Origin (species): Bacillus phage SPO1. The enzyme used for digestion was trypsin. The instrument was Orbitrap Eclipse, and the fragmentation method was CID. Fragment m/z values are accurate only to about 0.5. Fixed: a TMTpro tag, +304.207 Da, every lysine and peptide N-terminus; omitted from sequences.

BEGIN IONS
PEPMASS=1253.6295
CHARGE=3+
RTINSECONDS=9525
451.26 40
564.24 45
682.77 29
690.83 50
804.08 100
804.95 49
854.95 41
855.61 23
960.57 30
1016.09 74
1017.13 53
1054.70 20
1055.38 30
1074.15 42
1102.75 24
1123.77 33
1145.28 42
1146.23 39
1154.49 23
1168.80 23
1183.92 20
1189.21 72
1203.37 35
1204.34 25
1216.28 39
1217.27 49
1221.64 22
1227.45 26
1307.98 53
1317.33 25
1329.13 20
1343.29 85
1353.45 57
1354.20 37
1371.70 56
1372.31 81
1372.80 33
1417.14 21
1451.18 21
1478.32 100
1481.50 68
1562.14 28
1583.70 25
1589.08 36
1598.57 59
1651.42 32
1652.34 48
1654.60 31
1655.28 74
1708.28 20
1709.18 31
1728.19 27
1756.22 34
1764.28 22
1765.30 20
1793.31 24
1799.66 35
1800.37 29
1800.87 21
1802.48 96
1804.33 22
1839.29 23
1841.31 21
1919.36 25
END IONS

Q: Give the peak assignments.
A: 804.08 b4; 1478.32 y24^2; 1343.29 b22^2; 1372.31 y22^2; 1016.09 b6; 1481.50 b24^2; 1353.45 y9; 1017.13 b6+i; 1307.98 b21^2; 804.95 b4+i; 1217.27 b8; 564.24 y2; 1074.15 y6 or b17^2; 1145.28 y7; 451.26 y1 or b5^2; 1216.28 y8; 1589.08 b26-H2O^2; 1203.37 b19^2; 1651.42 b12; 1654.60 b27^2; 960.57 y14^2; 682.77 b9^2; 1154.49 y18^2; 1054.70 y16^2

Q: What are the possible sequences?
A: EQELPDSNFSTVTSPNPEEHAAFEYAIK
Estimated probability: 99%

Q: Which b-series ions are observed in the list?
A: b4, b6, b8, b9, b12, b19, b21, b22, b24 and b27.

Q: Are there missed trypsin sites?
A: Zero.